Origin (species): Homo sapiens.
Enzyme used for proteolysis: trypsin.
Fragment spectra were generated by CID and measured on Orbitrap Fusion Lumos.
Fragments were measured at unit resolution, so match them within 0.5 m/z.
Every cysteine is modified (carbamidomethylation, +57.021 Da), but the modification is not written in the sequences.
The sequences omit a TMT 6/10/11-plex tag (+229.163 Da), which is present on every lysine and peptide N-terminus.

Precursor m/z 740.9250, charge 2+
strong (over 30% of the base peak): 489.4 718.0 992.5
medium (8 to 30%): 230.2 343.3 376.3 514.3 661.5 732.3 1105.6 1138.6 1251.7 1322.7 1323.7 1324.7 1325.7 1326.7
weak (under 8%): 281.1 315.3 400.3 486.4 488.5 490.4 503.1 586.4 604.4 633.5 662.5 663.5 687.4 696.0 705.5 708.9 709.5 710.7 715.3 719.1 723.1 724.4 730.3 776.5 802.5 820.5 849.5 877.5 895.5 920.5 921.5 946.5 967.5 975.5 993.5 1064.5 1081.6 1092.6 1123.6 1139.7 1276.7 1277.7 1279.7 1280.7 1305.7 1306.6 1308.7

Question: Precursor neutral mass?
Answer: 1479.835 Da, from (m/z − 1.00728) × 2.

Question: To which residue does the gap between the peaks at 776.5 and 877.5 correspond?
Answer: Difference 101.0, in line with threonine (T) (residue mass 101.0).

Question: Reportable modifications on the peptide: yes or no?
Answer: Yes. Reportable: formylation on S5.

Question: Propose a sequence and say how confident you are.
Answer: IGNFS[Formyl]TDIK, probability 90%

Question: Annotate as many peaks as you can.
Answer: a1 at 315.3; b1 at 343.3; y1 at 376.3; b2 at 400.3; y2 at 489.4; y2 isotope at 490.4; b3 at 514.3; y3 at 604.4; a4 at 633.5; b4 at 661.5; b4 isotope at 662.5; y4-H2O at 687.4; y4 at 705.5; b5 at 776.5; y5-H2O at 802.5; y5 at 820.5; b6 at 877.5; y6 at 967.5; b7-NH3 at 975.5; b7 at 992.5; b7 isotope at 993.5; y7 at 1081.6; b8 at 1105.6; y8 at 1138.6; y8 isotope at 1139.7

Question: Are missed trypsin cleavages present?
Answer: No missed sites.

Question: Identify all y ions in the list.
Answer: y1, y2, y3, y4, y5, y6, y7 and y8.